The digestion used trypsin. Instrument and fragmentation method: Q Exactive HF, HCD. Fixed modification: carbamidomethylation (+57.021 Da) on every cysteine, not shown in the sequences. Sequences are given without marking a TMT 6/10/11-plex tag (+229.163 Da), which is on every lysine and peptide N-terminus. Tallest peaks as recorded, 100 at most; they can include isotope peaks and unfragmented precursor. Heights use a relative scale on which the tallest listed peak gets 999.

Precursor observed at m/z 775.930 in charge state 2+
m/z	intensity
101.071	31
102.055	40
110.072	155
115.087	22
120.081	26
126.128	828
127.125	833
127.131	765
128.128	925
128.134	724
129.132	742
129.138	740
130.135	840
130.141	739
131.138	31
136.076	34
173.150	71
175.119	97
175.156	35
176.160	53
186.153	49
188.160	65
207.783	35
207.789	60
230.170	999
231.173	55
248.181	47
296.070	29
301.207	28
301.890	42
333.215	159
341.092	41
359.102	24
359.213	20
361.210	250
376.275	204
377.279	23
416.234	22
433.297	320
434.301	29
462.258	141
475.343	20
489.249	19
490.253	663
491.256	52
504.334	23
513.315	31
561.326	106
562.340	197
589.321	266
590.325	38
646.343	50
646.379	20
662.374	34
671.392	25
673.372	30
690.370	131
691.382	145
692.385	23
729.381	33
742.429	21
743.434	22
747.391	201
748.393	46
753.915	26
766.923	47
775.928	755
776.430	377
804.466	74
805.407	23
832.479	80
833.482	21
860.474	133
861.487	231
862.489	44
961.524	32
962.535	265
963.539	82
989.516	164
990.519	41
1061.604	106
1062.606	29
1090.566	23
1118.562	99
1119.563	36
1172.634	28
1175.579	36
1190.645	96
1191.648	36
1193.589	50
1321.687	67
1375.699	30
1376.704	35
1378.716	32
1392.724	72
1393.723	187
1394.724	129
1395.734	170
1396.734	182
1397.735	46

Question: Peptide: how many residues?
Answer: 10 residues.

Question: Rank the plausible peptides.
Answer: {"MEVTGLEEGK": 0.99}

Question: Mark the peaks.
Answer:
230.170 intact tag
128.128 reporter ion
130.135 reporter ion
127.125 reporter ion
126.128 reporter ion
127.131 reporter ion
775.928 prec²⁺
129.132 reporter ion
129.138 reporter ion
130.141 reporter ion
128.134 reporter ion
490.253 b2
776.430 prec²⁺ iso1
433.297 y2
589.321 b3
962.535 y7
361.210 b1
861.487 y6
376.275 y1
747.391 b5
562.340 y3
989.516 b7
333.215 a1
691.382 y4
462.258 a2
860.474 b6
690.370 b4
1061.604 y8
561.326 a3
1118.562 b8
1190.645 y9
963.539 y7 iso1
832.479 a6
804.466 y5
231.173 intact tag iso1
491.256 b2 iso1
766.923 prec-H2O²⁺
748.393 b5 iso1
862.489 y6 iso1
990.519 b7 iso1
102.055 imm(E)
590.325 b3 iso1
1191.648 y9 iso1
1119.563 b8 iso1
1175.579 b9
662.374 a4
729.381 b5-H2O
961.524 a7
131.138 reporter ion
673.372 y4-H2O
434.301 y2 iso1
1062.606 y8 iso1
1172.634 y9-H2O
1090.566 a8
692.385 y4 iso1
377.279 y1 iso1
833.482 a6 iso1

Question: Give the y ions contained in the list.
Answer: y1, y2, y3, y4, y5, y6, y7, y8 and y9.

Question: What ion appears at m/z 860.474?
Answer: m/z 860.474 represents b6, namely the first 6 residues (MEVTGL), charge 1+.

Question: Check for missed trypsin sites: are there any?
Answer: Zero missed sites.